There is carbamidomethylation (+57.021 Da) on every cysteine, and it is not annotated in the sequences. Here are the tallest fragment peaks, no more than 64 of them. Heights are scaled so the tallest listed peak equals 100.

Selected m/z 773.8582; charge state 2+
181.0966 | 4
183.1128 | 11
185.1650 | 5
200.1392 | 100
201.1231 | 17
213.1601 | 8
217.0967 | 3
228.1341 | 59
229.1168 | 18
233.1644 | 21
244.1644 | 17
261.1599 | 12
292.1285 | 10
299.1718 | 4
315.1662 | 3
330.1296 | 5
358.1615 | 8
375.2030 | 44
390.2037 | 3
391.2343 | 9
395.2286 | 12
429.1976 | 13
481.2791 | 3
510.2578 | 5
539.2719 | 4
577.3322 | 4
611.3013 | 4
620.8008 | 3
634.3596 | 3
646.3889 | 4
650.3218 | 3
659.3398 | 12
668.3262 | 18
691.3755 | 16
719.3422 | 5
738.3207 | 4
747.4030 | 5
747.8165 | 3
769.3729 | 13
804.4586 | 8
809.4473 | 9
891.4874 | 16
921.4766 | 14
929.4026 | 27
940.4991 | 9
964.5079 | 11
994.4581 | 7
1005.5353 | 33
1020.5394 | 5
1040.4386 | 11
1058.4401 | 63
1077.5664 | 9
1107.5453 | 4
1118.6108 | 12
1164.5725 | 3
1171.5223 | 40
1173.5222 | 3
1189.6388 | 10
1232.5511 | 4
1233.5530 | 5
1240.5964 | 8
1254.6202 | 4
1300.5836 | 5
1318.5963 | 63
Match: NIFIECTGTDFTK picked at isotope +1
Estimated probability: 90%
Mods: only the fixed ones
Molecular formula: C68H104N16O23S
Monoisotopic mass: 1544.7181 Da
Explained intensity: 57%
Source protein: Phenylalanine--tRNA ligase beta subunit (FARSB, Q9NSD9)
Residues: 250-262
Order taken from the database: N1-I2, F11-K13
Assigned peaks: 395.2286 y3 | 510.2578 y4 | 611.3013 y5 | 668.3262 y6 | 769.3729 y7 | 929.4026 y8 | 1058.4401 y9 | 1171.5223 y10 | 1318.5963 y11 | 228.1341 b2 | 375.2030 b3 | 650.3218 y6-H2O | 1040.4386 y9-H2O | 1300.5836 y11-H2O | 200.1392 a2 | 233.1644 IF-CO internal | 261.1599 IF internal | 390.2037 FIE internal

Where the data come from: The biological source of the sample is Homo sapiens. Conditions of this sample: run type: fraction series; material: cell lysate tryptic digest; method: 2D SCX-RP UHPLC-MS/MS, long gradients; fraction: SCX 20 mM salt step. The proteins had been digested by trypsin. Peptide fragmentation: HCD.